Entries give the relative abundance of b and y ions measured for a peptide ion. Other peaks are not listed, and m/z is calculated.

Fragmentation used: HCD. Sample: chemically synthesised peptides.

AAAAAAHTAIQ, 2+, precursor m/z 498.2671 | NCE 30
143.081[54] [b2],
147.076[100] [y1],
214.119[39] [b3],
260.160[15] [y2],
285.156[12] [b4],
333.172[2] [b8^2+],
356.193[6] [b5],
368.690[2] [b9^2+],
391.711[2] [y8^2+],
427.230[4] [b6],
432.245[2] [y4],
564.289[7] [b7],
569.304[9] [y5],
640.341[10] [y6],
665.337[14] [b8],
711.378[20] [y7],
736.374[36] [b9],
782.416[20] [y8],
849.458[28] [b10],
853.453[21] [y9],
924.490[2] [y10]

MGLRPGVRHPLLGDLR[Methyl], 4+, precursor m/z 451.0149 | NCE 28
189.135[7] [y1],
294.179[2] [y5^2+],
302.219[94] [y2],
335.524[2] [b9^3+],
397.244[2] [y10^3+],
399.248[9] [y7^2+],
417.246[6] [y3],
434.253[19] [b8^2+],
458.254[2] [b4],
467.777[2] [y8^2+],
474.267[38] [y4],
500.635[5] [y13^3+],
502.782[73] [b9^2+],
538.330[8] [y14^3+],
551.309[10] [b10^2+],
557.337[100] [y15^3+],
587.351[48] [y5],
607.851[32] [b11^2+],
664.393[2] [b12^2+],
672.399[6] [y12^2+],
700.435[7] [y6],
797.488[2] [y7],
867.498[4] [b8]

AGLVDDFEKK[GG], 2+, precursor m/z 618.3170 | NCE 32
129.066[2] [b2],
242.150[63] [b3],
261.156[12] [y1],
341.218[6] [b4],
389.251[32] [y2],
456.245[2] [b5],
497.746[4] [y7^2+],
518.293[14] [y3],
554.288[3] [y8^2+],
571.272[1] [b6],
665.362[21] [y4],
780.389[28] [y5],
847.383[1] [b8],
895.416[100] [y6],
994.484[49] [y7],
1107.568[2] [y8],
1164.589[1] [y9]

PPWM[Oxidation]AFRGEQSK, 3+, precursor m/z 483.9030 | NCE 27
147.113[10] [y1],
234.145[6] [y2],
535.258[6] [y9^2+],
544.753[6] [b9^2+],
608.782[13] [b10^2+],
628.298[19] [y10^2+],
652.298[16] [b11^2+],
676.824[100] [y11^2+]

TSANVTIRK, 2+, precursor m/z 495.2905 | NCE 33
147.113[8] [y1],
189.087[42] [b2],
260.124[6] [b3],
303.214[11] [y2],
308.711[3] [y5^2+],
365.732[12] [y6^2+],
374.167[16] [b4],
401.251[29] [y7^2+],
416.298[15] [y3],
444.767[29] [y8^2+],
473.235[5] [b5],
517.346[100] [y4],
616.414[53] [y5],
730.457[90] [y6],
801.494[90] [y7],
843.468[3] [b8],
888.526[22] [y8]

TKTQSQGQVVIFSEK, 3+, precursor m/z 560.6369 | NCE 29
147.113[16] [y1],
230.150[23] [b2],
276.155[8] [y2],
312.174[3] [y5^2+],
331.198[3] [b3],
337.677[3] [b6^2+],
361.708[5] [y6^2+],
363.187[25] [y3],
366.188[8] [b7^2+],
411.242[3] [y7^2+],
430.217[16] [b8^2+],
459.256[7] [b4],
479.751[11] [b9^2+],
510.256[61] [y4],
529.285[5] [b10^2+],
546.288[7] [b5],
623.340[85] [y5],
674.347[10] [b6],
675.357[5] [y12^2+],
722.408[100] [y6],
725.880[3] [y13^2+],
731.368[10] [b7],
789.928[3] [y14^2+],
821.477[52] [y7],
859.427[36] [b8],
949.535[3] [y8],
958.495[21] [b9],
1006.557[15] [y9],
1057.564[5] [b10],
1221.647[3] [y11]

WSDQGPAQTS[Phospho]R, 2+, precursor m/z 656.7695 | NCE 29
175.119[36] [y1],
274.119[49] [b2],
342.117[10] [y2],
389.146[49] [b3],
443.165[18] [y3],
517.204[29] [b4],
574.226[20] [b5],
739.313[86] [y6],
796.335[100] [y7],
1039.420[50] [y9],
1126.453[42] [y10]

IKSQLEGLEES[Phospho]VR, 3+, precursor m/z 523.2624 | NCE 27
175.119[28] [y1],
242.186[15] [b2],
274.187[19] [y2],
285.618[5] [y4^2+],
285.684[6] [b5^2+],
350.139[12] [y5^2+],
350.205[7] [b6^2+],
378.716[12] [b7^2+],
406.681[14] [y6^2+],
435.192[7] [y7^2+],
435.258[4] [b8^2+],
441.186[19] [y3],
457.277[21] [b4],
570.228[38] [y4],
570.361[21] [b5],
699.271[79] [y5],
699.404[21] [b6],
727.848[21] [y12^2+],
756.425[100] [b7],
812.355[15] [y6],
869.509[21] [b8],
998.419[10] [y8]

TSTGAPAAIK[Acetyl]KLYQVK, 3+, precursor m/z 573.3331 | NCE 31
147.113[5] [y1],
189.087[13] [b2],
246.181[6] [y2],
374.240[3] [y3],
389.745[1] [y6^2+],
474.797[3] [y7^2+],
531.340[3] [y8^2+],
537.303[7] [y4],
566.858[10] [y9^2+],
602.377[8] [y10^2+],
650.387[8] [y5],
650.903[100] [y11^2+],
686.422[12] [y12^2+],
714.932[32] [y13^2+],
765.456[30] [y14^2+],
778.482[11] [y6],
808.972[6] [y15^2+],
948.588[13] [y7],
1061.672[8] [y8],
1132.709[7] [y9],
1203.746[4] [y10],
1300.799[6] [y11]

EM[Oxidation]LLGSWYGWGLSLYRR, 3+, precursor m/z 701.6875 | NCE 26
175.119[1] [y1],
277.085[11] [b2],
390.169[7] [b3],
432.756[2] [y7^2+],
503.253[1] [b4],
554.307[4] [y9^2+],
635.838[6] [y10^2+],
728.878[9] [y11^2+],
772.394[15] [y12^2+],
800.905[100] [y13^2+],
857.447[42] [y14^2+],
913.989[39] [y15^2+]

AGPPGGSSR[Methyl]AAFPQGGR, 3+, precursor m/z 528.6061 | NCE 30
226.119[3] [b3],
514.273[1] [y5],
602.813[3] [y12^2+],
631.323[18] [y13^2+],
679.850[100] [y14^2+],
728.376[5] [y15^2+],
756.887[1] [y16^2+]

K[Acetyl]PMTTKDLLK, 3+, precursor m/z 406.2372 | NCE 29
147.113[57] [y1],
260.197[20] [y2],
268.166[18] [b2],
373.281[19] [y3],
399.206[23] [b3],
409.753[9] [y7^2+],
422.715[20] [b7^2+],
475.273[23] [y8^2+],
479.257[15] [b8^2+],
488.308[35] [y4],
500.254[8] [b4],
523.799[100] [y9^2+],
616.403[16] [y5],
717.451[17] [y6],
729.396[4] [b6],
818.498[59] [y7],
844.423[9] [b7],
949.539[26] [y8],
957.507[6] [b8]

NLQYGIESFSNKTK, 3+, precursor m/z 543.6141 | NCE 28
147.113[9] [y1],
228.134[30] [b2],
248.160[7] [y2],
289.169[1] [y5^2+],
356.193[15] [b3],
362.703[4] [y6^2+],
376.255[2] [y3],
406.219[7] [y7^2+],
470.740[11] [y8^2+],
490.298[4] [y4],
519.256[2] [b4],
527.282[9] [y9^2+],
555.793[35] [y10^2+],
576.278[2] [b5],
577.330[17] [y5],
637.325[100] [y11^2+],
689.362[2] [b6],
701.354[79] [y12^2+],
724.399[10] [y6],
757.896[11] [y13^2+],
811.431[23] [y7],
940.473[21] [y8],
1053.557[2] [y9],
1110.579[14] [y10],
1273.642[2] [y11]